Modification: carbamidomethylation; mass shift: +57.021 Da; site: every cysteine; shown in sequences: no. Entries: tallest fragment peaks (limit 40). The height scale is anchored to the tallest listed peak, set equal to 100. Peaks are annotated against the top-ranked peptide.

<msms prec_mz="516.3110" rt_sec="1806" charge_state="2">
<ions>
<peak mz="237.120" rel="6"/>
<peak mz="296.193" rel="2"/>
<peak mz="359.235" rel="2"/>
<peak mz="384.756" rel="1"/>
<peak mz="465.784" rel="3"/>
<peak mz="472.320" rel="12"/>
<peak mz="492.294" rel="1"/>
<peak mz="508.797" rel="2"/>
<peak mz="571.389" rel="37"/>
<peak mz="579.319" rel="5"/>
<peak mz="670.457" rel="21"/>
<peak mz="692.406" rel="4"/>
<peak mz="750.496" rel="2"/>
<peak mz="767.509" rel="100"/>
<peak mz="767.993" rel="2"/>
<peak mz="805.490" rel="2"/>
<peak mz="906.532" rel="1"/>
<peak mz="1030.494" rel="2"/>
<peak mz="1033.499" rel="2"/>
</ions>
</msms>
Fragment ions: 237.120 (a(2)), 296.193 (internal PVV), 359.235 (y(3)), 465.784 (y(8)^2+), 472.320 (y(4)), 571.389 (y(5)), 670.457 (y(6)), 767.509 (y(7))
Suggested sequence: TYPVVLLAR 99%
Modifications: none
Monoisotopic mass: 1030.6175 Da
Intensity explained: 88%
Backbone bonds with an ion: 6 of 8
Source protein: NAD(P)-binding protein (PDIGIT_LOCUS842, A0A9W4XDG4)
Location: 27-35
Neutral mass: 1030.607 Da

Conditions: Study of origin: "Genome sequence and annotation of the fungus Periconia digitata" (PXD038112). Derived from Periconia digitata. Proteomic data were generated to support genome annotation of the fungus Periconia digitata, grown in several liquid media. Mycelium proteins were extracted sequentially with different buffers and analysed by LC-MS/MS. Experimental condition: strain: Y3 (CNCM I-4278); material: mycelium. Protease for the digest: trypsin. The instrument used was timsTOF Pro.